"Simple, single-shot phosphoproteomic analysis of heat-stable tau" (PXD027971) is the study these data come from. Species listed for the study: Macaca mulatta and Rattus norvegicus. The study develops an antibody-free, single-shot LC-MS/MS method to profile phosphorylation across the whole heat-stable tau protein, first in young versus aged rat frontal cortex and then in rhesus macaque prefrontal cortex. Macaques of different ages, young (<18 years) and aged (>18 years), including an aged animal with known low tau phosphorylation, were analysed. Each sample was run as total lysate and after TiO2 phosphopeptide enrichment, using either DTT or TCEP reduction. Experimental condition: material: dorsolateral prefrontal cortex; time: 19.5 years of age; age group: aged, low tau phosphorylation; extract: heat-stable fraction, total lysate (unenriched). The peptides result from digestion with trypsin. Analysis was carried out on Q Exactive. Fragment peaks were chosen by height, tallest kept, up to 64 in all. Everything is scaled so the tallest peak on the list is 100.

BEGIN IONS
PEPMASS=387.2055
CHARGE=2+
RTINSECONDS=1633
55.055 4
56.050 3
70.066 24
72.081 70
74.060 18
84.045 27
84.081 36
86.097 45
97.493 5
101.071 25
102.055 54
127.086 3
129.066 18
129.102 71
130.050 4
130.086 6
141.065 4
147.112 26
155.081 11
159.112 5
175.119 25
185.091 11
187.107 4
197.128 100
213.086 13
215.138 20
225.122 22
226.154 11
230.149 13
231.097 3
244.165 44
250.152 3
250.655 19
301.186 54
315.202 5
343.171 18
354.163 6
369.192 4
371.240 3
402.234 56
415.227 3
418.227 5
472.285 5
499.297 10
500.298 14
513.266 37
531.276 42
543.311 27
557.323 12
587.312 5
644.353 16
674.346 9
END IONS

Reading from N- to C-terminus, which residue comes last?
K = lysine.

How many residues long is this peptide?
7 amino acid residues.

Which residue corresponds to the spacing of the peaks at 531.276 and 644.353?
Spacing 113.077 -> leucine or isoleucine (L/I), residue mass 113.084.

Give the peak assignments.
147.112 y1, 244.165 y2, 301.186 y3, 402.234 y4, 531.276 y5, 644.353 y6, 129.102 y1-18, 130.086 y1-17, 226.154 y2-18, 513.266 y5-18, 225.122 b2-18, 354.163 b3-18, 102.055 a1, 215.138 a2, 127.086 int. GP-28, 155.081 int. GP, 213.086 int. ET-18, 231.097 int. ET, 70.066 imm P, 74.060 imm T, 84.045 imm E-18, 84.081 imm K-17, 86.097 imm L/I

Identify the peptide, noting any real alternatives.
ELETGPK (prob. 0.99)

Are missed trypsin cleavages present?
There are none.

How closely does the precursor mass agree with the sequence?
The theoretical value, m/z 387.2056, yields a relative error of -0.3 ppm.

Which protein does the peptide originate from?
Src substrate cortactin (Cttn, Q66HL2, Rattus norvegicus), residues 73 to 79 (not unique: other genes encoding it, 2).

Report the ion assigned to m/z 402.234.
The peak at m/z 402.234 belongs to y4, i.e. the last 4 residues (TGPK), charge 1+.